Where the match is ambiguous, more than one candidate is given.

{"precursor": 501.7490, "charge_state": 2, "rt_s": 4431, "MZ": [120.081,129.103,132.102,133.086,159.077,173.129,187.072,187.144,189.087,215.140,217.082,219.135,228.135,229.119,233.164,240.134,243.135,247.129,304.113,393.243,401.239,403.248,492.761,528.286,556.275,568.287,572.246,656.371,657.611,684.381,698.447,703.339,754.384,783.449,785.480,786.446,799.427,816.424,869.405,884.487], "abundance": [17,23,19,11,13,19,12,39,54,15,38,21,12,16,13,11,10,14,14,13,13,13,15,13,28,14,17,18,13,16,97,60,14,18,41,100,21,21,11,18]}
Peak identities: 132.10: y_1 +L | 556.28: y_5 | 703.34: y_6 +F | 816.42: y_7 +I | 187.07: b_2 +GE | 243.14: y_2-H2O | 159.08: a_2 | 120.08: imm F
Putative IDs: {"GEIFSAHEL": 0.99}
Monoisotopic mass: 1001.4818 Da
Share of listed intensity explained: 19%
Bonds covered: 4 of 8
From protein: Chordin-like protein 2 (CHRDL2, Q6WN34)
Measured neutral mass: 1001.483 Da
Stretches of unproven order: G1-E2, S5-E8

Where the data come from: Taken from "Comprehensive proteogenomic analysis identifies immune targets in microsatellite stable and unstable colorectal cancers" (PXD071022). The sample is from Homo sapiens. Recorded for this sample: material: primary tumor tissue (colon); clinical group: colorectal adenocarcinoma; extract: HLA class I peptides (W6/32 immunoprecipitation). Proteolytic digestion was not part of the sample preparation. The peptides were measured on Orbitrap Ascend.